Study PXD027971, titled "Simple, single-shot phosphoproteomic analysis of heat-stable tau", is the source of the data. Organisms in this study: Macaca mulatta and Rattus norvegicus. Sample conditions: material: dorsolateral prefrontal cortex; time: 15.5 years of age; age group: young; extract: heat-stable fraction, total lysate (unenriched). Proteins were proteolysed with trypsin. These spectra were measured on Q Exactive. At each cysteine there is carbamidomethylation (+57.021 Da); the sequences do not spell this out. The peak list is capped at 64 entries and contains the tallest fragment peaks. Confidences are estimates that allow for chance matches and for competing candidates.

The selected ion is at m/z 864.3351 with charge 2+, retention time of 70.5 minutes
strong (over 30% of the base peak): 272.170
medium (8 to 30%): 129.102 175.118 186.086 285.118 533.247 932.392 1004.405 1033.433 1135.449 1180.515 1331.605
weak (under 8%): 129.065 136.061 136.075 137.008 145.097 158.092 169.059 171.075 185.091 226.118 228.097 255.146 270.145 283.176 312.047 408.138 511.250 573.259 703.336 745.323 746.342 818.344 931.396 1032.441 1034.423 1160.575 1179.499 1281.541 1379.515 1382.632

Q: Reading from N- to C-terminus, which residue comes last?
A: R = arginine.

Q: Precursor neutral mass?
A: Multiplying (m/z − 1.00728) by 2 gives a neutral mass of 1726.656 Da.

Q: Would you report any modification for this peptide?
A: None to report.

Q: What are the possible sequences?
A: GQYDEMGENMADDPR
Reliability: confident

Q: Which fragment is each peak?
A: 136.075 immonium Y, 158.092 a2+, 169.059 b2-NH3+, 175.118 y1+, 186.086 b2+, 255.146 y2-NH3+, 272.170 y2+, 408.138 YDE internal, 573.259 y5+, 818.344 y7+, 1004.405 y9+, 1135.449 y10+, 1379.515 y12+

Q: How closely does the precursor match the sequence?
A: Compared with the calculated m/z (864.3354), the error amounts to -0.4 ppm.

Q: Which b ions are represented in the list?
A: b2.

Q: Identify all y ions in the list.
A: y1, y2, y5, y7, y9, y10 and y12.

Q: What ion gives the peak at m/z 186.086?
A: The signal at m/z 186.086 is annotated b2+: the first 2 residues (GQ), charge 1+.